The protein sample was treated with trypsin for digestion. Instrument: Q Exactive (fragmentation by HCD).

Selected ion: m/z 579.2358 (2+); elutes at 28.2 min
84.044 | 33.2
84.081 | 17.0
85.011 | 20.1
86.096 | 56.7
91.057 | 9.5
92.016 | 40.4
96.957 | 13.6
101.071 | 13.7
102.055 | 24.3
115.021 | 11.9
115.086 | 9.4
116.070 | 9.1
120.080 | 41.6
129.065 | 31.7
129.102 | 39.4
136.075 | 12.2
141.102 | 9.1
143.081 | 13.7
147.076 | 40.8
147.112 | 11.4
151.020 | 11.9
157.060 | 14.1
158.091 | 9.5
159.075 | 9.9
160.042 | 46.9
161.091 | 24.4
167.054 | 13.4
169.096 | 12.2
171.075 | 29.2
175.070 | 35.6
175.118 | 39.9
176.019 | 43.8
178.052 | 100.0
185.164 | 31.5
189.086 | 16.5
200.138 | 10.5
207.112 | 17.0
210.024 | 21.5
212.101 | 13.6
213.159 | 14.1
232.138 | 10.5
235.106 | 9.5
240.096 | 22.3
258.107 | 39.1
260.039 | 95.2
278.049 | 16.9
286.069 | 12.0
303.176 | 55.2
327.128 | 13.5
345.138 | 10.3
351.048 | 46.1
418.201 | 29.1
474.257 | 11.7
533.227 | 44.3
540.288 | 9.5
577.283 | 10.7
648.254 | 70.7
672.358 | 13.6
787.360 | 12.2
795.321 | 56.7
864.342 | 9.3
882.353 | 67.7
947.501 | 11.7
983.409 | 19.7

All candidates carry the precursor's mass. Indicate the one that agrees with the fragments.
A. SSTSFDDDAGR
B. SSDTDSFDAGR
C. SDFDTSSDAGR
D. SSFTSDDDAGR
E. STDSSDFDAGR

SSTSFDDDAGR, choice A. How many b and y ions does each candidate match? 10 for A, 6 for B, 4 for C, 8 for D and 5 for E.

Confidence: 99%
Identified fragments: {"imm. F": 120.080, "a2": 147.076, "b2-H2O": 157.060, "y1-NH3": 158.091, "b2": 175.070, "y1": 175.118, "y2": 232.138, "b3-H2O": 258.107, "y3": 303.176, "b4-H2O": 345.138, "y4": 418.201, "y5": 533.227, "y6": 648.254, "y7": 795.321, "y8-H2O": 864.342, "y8": 882.353, "y9": 983.409}